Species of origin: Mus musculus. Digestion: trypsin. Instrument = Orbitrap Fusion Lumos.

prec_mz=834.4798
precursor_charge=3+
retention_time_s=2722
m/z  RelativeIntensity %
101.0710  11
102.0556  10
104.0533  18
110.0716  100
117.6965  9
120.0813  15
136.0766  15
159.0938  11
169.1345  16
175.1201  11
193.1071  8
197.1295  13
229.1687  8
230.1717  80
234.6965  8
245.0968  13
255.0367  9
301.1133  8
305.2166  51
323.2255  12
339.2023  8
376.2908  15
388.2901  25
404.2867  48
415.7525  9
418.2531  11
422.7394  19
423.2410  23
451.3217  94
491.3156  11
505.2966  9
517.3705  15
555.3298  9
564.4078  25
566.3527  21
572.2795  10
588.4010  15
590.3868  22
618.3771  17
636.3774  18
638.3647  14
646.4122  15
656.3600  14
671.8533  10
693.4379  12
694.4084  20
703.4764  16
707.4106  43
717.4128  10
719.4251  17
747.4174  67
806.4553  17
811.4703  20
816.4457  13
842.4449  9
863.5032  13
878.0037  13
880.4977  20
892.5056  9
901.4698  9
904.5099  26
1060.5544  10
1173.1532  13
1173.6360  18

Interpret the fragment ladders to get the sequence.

Charge 3+ and m/z 834.4798 put the neutral mass of the precursor at 2500.418 Da.

We read the y series from the C-terminus, starting from water plus a proton (19.018):
y1 451.3217: +432.3039 = K(+304.21)
y2 566.3527: +115.0310 = D
y3 694.4084: +128.0557 = Q
y4 880.4977: +186.0893 = W
What is left from the last y ion to MH+: 1620.93 = a gap (residues unknown)

b ions, from the N-terminus, starting at a proton (1.007):
b1 404.2867: +403.2794 = V with the terminal +304.21
b2 517.3705: +113.0838 = L/I
b3 646.4122: +129.0417 = E
b5 904.5099: +258.0977 = tentatively E + E

Joining the ladders at b 904.5099 and y 880.4977: 717.42 = a gap (residues unknown)

The steps fix [TMTpro]-VLE{258.0977}{717.42}WQDK[TMTpro], where a mass stands for residues that they leave open. Mass does not tell L from I, so L stands for either.

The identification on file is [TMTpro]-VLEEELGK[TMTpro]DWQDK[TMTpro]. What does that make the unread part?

EE accounts for the 258.0977 gap (calc. 258.085).
LGK[TMTpro]D accounts for the 717.42 gap (calc. 717.435).
The peptide's calculated mass is 2500.399 Da.

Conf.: high
Assigned peaks:
y1 451.3217
intact tag 305.2166
b1 404.2867
b5 904.5099
y2 566.3527
y4 880.4977
b9²⁺ 811.4703
y3 694.4084
b3 646.4122
a1 376.2908
b2 517.3705
immonium Q 101.0710
immonium W 159.0938
immonium E 102.0556